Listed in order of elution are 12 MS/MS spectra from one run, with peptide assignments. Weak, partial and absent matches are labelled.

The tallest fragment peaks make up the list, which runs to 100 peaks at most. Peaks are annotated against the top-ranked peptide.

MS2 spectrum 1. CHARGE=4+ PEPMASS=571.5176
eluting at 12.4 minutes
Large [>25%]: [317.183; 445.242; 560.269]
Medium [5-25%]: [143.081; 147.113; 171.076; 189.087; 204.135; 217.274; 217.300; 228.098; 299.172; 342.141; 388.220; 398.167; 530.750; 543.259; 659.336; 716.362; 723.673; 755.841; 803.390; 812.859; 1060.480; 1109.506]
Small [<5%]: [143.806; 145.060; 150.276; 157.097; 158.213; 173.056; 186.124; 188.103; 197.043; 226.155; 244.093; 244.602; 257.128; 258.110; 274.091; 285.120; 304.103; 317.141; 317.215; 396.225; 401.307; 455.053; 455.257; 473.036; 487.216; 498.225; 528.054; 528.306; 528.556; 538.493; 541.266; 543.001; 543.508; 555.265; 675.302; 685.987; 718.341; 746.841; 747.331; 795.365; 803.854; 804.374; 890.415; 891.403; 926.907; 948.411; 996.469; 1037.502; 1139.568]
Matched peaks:
147.113 → y1 +K
204.135 → y2 +G
317.183 → y3 +P(+15.99)
388.220 → y4 +A
445.242 → y5 +G
560.269 → y6 +D
659.336 → y7 +V
716.362 → y8 +G
803.390 → y9 +S
890.415 → y10 +S
1060.480 → y12 +P(+15.99)G
530.750 → y12 2+
685.987 → y23 3+
723.673 → y24 3+ +P(+15.99)
228.098 → b3 +GGP(+15.99)
285.120 → b4 +G
342.141 → b5 +G
1037.502 → b12
812.859 → b19 2+
948.411 → b22 2+ +VDG
186.124 → y2-H2O
299.172 → y3-H2O
891.403 → b11-H2O
803.854 → b19-H2O 2+
143.081 → internal GP(+15.99)-CO
145.060 → internal GS
157.097 → internal GV
171.076 → internal GP(+15.99)
173.056 → internal GD
226.155 → internal PK
244.093 → internal DGA
258.110 → internal P(+15.99)GS
396.225 → internal P(+15.99)GPK
398.167 → internal P(+15.99)GGP(+15.99)G
Interpretation: GGP(+15.99)GGP(+15.99)GPKGDKGEP(+15.99)GSSGVDGAP(+15.99)GK
Conf.: 65%
Measured neutral mass: 2282.041 Da

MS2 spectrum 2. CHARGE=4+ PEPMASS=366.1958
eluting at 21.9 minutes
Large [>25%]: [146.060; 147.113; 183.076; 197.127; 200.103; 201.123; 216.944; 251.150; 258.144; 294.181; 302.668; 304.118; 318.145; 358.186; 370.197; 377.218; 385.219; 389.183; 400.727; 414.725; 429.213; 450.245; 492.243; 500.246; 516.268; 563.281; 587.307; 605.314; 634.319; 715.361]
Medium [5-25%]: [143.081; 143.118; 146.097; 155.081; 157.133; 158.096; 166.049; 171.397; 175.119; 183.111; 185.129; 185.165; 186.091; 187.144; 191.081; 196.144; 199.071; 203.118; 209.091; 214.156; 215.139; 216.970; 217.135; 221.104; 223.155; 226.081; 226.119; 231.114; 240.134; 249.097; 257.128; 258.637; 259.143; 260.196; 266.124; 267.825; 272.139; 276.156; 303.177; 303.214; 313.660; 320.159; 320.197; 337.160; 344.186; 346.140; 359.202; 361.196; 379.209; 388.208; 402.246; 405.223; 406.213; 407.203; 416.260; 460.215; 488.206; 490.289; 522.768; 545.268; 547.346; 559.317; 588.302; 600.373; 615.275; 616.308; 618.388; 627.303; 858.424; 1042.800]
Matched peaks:
147.113 → y1 +K
294.181 → y2 +F
377.218 → y3 +T(-18.01)
492.243 → y4 +D
563.281 → y5 +A
634.319 → y6 +A
200.103 → b2 +AQ
337.160 → b3 +H
450.245 → b4 +L
587.307 → b5 +H
715.361 → b6 +Q
358.186 → b6 2+
414.725 → b7 2+ +L
359.202 → y3-H2O
545.268 → y5-H2O
616.308 → y6-H2O
858.424 → y8-NH3
183.076 → b2-NH3
406.213 → b7-NH3 2+
346.140 → internal DT(-18.01)F
379.209 → internal QHL
388.208 → internal HLH
516.268 → internal QHLH
Interpretation: AQHLHQLAADT(-18.01)FK
Conf.: 85%
Also possible: AQHLHQLAAD(-18.01)TFK (prob. 5%)
The peaks do not settle the modification site.
PTMs: dehydration on T11
Formula: C66H100N20O18
Calculated monoisotopic mass: 1460.7524 Da
Measured neutral mass: 1460.754 Da

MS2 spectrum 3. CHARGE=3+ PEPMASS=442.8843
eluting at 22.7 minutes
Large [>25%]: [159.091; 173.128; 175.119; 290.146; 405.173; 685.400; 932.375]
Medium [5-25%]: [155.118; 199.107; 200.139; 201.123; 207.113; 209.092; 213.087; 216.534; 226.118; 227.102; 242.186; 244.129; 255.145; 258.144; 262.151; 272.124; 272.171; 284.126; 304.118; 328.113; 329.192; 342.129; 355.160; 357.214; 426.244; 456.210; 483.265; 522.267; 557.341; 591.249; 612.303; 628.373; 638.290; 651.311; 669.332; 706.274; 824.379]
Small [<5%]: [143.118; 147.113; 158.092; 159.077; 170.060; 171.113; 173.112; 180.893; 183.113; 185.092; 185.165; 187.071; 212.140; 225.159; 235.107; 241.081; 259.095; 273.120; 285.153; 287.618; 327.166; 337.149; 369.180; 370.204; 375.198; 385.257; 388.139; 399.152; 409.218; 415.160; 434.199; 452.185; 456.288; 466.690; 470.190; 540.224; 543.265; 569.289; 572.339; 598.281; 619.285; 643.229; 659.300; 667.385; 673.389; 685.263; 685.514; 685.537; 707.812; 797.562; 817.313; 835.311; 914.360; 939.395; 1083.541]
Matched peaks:
175.119 → y1 +R
272.171 → y2 +P
329.192 → y3 +G
426.244 → y4 +P
483.265 → y5 +G
612.303 → y6 +E
669.332 → y7 +G
259.095 → b2 +EE
388.139 → b3 +E
158.092 → y1-NH3
255.145 → y2-NH3
409.218 → y4-NH3
651.311 → y7-H2O
241.081 → b2-H2O
540.224 → b5-H2O
Interpretation: EEEVAVGEGPGPR picked at isotope +1
Conf.: 90%
PTMs: none
Formula: C55H88N16O22
Calculated monoisotopic mass: 1324.6259 Da
Measured neutral mass: 1325.631 Da (M+1 peak)

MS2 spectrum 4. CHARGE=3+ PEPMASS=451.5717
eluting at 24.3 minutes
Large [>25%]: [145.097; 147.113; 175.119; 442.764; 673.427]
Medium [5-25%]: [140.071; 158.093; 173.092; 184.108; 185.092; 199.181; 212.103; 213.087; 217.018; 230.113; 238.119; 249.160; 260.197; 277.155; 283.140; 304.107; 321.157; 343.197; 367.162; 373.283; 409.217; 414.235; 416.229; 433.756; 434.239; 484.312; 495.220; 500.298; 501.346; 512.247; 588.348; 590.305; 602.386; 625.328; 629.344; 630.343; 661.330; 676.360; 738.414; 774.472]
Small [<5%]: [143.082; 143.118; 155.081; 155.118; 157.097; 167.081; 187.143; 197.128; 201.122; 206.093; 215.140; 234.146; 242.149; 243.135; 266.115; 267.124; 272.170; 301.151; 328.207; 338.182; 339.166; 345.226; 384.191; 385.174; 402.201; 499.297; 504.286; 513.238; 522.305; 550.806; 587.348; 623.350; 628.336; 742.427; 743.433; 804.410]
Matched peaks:
175.119 → y1 +R
409.217 → y3 +YA
522.305 → y4 +L
623.350 → y5 +T
504.286 → y8 2+ +RVE
590.305 → y10 2+ +GD
173.092 → b2 +TA
230.113 → b3 +G
158.093 → y1-NH3
155.081 → b2-H2O
212.103 → b3-H2O
145.097 → a2
Interpretation: TAGDRVETLYAR picked at isotope +1
Conf.: 98%
PTMs: none
Formula: C57H94N18O20
Calculated monoisotopic mass: 1350.6892 Da
Measured neutral mass: 1351.693 Da (M+1 peak)

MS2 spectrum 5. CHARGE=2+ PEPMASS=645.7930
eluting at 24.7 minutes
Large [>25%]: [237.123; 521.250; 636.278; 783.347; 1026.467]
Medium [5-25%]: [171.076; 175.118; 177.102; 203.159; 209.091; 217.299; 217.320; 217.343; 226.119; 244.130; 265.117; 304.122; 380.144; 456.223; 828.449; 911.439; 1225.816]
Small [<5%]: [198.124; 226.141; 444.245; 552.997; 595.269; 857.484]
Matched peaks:
175.118 → y1 +R
521.250 → y4 +TNM
636.278 → y5 +D
783.347 → y6 +F
911.439 → y7 +K
456.223 → y7 2+
1026.467 → y8 +D
595.269 → y9 2+ +Y
265.117 → b2 +TY
380.144 → b3 +D
237.123 → a2
244.130 → internal DK
Interpretation: TYDKFDTNMR
Conf.: 99%
PTMs: none
Formula: C55H83N15O19S
Calculated monoisotopic mass: 1289.5710 Da
Measured neutral mass: 1289.571 Da
Specificity: one end was not made by the enzyme

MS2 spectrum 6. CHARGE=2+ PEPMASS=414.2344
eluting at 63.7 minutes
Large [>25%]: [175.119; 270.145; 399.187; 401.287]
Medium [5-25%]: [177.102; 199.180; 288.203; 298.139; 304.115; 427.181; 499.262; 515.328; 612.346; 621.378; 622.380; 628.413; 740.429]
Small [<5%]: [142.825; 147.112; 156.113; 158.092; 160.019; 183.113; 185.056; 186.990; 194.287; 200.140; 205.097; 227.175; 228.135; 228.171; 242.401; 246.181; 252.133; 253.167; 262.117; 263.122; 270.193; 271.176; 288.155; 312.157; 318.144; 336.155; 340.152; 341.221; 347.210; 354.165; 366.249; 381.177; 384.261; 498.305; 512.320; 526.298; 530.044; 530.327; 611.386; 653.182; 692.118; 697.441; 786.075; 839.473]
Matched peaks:
175.119 → y1 +R
288.203 → y2 +L
401.287 → y3 +L
530.327 → y4 +E
740.429 → y6 +D(-18.01)L
185.056 → b2 +SD(-18.01)
298.139 → b3 +L
427.181 → b4 +E
158.092 → y1-NH3
270.193 → y2-H2O
271.176 → y2-NH3
384.261 → y3-NH3
512.320 → y4-H2O
270.145 → a3
399.187 → a4
199.180 → internal LL-CO
227.175 → internal LL
340.152 → internal D(-18.01)LE
Interpretation: SD(-18.01)LELLR
Conf.: 80%
Also possible: S(-18.01)DLELLR (prob. 10%)
The peaks do not settle the modification site.
Measured neutral mass: 826.454 Da

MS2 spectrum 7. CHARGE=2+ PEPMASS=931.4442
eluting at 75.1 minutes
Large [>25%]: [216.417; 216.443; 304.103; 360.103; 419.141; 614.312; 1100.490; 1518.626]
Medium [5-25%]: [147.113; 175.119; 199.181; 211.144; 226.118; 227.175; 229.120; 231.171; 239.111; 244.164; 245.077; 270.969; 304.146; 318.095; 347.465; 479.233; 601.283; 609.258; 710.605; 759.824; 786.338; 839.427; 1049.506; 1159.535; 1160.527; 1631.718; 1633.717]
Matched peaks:
231.171 → y2 +LV
318.095 → b3 +SDD
419.141 → b4 +T
786.338 → b7 +PNR
1159.535 → b10 +PYL
1518.626 → b13 +DED
759.824 → b13 2+
1631.718 → b14 +L
360.103 → internal DED
Interpretation: SDDTPNRPYLDEDLLV
Conf.: 90%
PTMs: none
Formula: C80H124N20O31
Calculated monoisotopic mass: 1860.8741 Da
Measured neutral mass: 1860.874 Da
Specificity: one end was not made by the enzyme

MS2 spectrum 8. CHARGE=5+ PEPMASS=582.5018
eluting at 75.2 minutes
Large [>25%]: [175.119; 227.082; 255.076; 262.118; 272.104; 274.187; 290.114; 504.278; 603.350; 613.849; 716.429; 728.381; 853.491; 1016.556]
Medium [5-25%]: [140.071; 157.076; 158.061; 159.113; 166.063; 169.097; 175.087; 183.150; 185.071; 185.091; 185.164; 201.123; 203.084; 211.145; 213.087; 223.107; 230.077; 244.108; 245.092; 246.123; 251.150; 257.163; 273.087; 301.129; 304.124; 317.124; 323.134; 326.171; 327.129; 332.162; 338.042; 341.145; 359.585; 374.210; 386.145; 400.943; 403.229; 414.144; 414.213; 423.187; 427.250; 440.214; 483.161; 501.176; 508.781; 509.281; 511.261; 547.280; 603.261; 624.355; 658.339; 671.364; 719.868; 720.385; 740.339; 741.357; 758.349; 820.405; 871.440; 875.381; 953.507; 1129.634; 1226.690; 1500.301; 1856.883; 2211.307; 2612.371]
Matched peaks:
175.119 → y1 +R
274.187 → y2 +V
1016.556 → y8
508.781 → y8 2+
1129.634 → y9 +L
1226.690 → y10 +P
613.849 → y10 2+
509.281 → y8 2+ isotope
Interpretation: FYFHDGVRVAAAESMPLLLEC(+57.02)ARVR picked at isotope +1
Conf.: 60%
Measured neutral mass: 2907.473 Da (M+1 peak)

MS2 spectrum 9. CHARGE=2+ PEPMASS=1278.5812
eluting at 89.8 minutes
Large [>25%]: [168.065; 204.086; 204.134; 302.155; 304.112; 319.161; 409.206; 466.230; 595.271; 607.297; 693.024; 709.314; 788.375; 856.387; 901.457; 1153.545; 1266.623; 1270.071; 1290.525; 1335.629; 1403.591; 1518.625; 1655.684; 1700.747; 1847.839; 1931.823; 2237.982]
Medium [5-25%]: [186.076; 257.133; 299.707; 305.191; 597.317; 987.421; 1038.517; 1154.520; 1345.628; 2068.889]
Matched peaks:
204.134 → y1 +K(+57.02)
319.161 → y2 +D
466.230 → y3 +F
595.271 → y4 +E
709.314 → y5 +N
856.387 → y6 +F
987.421 → y7 +M
1290.525 → y10 +SSE
1403.591 → y11 +L
1518.625 → y12 +D
1655.684 → y13 +H
1931.823 → y15 +YI
2068.889 → y16 +H
302.155 → b3 +AVM
788.375 → b7
901.457 → b8 +I
1038.517 → b9 +H
1153.545 → b10 +D
1266.623 → b11 +L
1700.747 → b15
1847.839 → b16 +F
2237.982 → b19 +NEF
607.297 → b6-H2O
1335.629 → b12-H2O
1270.071 → prec-NH3 2+
304.112 → internal SSE
Interpretation: AVMVSHYIHDLSSEMFNEFDK(+57.02)
Conf.: 70%
Also possible: AVMVSHYIHDLSSEMFNEFD(+57.02)K (prob. 5%)
The peaks do not settle the modification site.
Measured neutral mass: 2555.148 Da

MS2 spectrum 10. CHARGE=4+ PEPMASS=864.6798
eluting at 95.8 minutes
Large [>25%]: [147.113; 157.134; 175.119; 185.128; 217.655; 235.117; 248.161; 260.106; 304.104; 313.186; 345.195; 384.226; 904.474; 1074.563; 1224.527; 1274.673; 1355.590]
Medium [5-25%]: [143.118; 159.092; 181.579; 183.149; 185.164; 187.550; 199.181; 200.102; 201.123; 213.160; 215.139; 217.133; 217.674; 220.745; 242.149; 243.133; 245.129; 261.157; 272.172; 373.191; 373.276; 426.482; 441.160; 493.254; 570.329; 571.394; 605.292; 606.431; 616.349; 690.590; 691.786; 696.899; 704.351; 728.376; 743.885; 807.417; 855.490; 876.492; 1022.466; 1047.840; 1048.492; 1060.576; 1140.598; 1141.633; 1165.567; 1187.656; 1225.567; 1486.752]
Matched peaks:
147.113 → y1 +K
248.161 → y2 +T
605.292 → y5 +NNE
704.351 → y6 +V
904.474 → y8 +SL
1074.563 → y10 +GL
1187.656 → y11 +L
1274.673 → y12 +S
1047.840 → y28 3+
185.128 → b2 +AL
313.186 → b3 +Q
384.226 → b4 +A
157.134 → a2
Interpretation: ALQAEEMEQANHEITFSLHSLGLSLVNNETK picked at isotope +2
Conf.: 85%
PTMs: none
Formula: C148H237N41O52S
Calculated monoisotopic mass: 3452.6882 Da
Measured neutral mass: 3454.690 Da (M+2 peak)

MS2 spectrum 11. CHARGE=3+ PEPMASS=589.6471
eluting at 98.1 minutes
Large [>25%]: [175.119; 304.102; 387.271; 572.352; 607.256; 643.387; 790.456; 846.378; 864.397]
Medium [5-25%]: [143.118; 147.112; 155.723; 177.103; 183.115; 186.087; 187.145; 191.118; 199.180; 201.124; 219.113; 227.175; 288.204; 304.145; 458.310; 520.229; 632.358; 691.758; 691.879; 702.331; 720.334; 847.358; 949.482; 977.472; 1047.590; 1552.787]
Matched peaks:
175.119 → y1 +R
288.204 → y2 +L
387.271 → y3 +V
458.310 → y4 +A
572.352 → y5 +N
643.387 → y6 +A
790.456 → y7 +F
1047.590 → y10 +SGL
520.229 → b4
607.256 → b5 +S
720.334 → b6 +L
864.397 → b8 +SG
977.472 → b9 +L
702.331 → b6-H2O
846.378 → b8-H2O
177.103 → a1
949.482 → a9
186.087 → internal AN
191.118 → internal FA-CO
201.124 → internal SL
219.113 → internal FA
Interpretation: (+57.02)-FPAM(+15.99)SLSGLFANAVLR
Conf.: 50%
Also possible: (+57.02)-FP(+15.99)AMSLSGLFANAVLR (prob. 25%)
The peaks do not settle the modification site.
Measured neutral mass: 1765.919 Da

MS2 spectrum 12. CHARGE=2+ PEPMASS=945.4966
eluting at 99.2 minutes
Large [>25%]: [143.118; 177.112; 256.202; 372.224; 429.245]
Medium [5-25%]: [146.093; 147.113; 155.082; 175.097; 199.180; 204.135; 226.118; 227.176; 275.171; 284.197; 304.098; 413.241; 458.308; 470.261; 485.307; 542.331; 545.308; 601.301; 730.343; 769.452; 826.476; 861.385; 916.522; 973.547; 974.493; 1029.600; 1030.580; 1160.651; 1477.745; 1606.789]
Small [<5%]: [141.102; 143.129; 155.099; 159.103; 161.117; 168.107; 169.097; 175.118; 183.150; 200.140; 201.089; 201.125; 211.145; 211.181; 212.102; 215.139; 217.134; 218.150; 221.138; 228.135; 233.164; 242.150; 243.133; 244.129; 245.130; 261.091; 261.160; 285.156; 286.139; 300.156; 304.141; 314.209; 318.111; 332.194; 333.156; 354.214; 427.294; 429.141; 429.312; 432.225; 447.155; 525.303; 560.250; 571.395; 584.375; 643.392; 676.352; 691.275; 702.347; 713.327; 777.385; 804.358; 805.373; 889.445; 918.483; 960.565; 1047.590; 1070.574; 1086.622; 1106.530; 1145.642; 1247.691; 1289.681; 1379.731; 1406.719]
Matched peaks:
147.113 → y1 +K
218.150 → y2 +A
275.171 → y3 +G
372.224 → y4 +P
485.307 → y5 +I
584.375 → y6 +V
769.452 → y8 +GQ
916.522 → y9 +F
1029.600 → y10 +I
1160.651 → y11 +M
1289.681 → y12 +E
1477.745 → y14 +GM
1606.789 → y15 +E
284.197 → b2 +(+57.02)-LL
413.241 → b3 +E
470.261 → b4 +G
601.301 → b5 +M
730.343 → b6 +E
861.385 → b7 +M
200.140 → y2-H2O
201.125 → y2-NH3
354.214 → y4-H2O
702.347 → y13-NH3 2+
143.118 → a1
256.202 → a2
155.082 → internal PG
183.150 → internal IP-CO
211.145 → internal IP
215.139 → internal LE-CO
226.118 → internal PGA
228.135 → internal QV
233.164 → internal IF-CO
243.133 → internal LE
245.130 → internal MI
261.091 → internal ME
261.160 → internal IF
285.156 → internal GQV
300.156 → internal LEG
318.111 → internal EGM
333.156 → internal FGQ
432.225 → internal FGQV
447.155 → internal EGME
Interpretation: (+57.02)-LLEGMEMIFGQVIPGAK
Conf.: 75%
Measured neutral mass: 1888.979 Da

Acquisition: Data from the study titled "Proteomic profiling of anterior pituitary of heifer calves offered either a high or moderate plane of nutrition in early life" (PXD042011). The biological material was derived from Bos taurus. Sample conditions: material: anterior pituitary; time: 21 weeks of age. The protease here was trypsin. Measured on Q Exactive HF (HCD).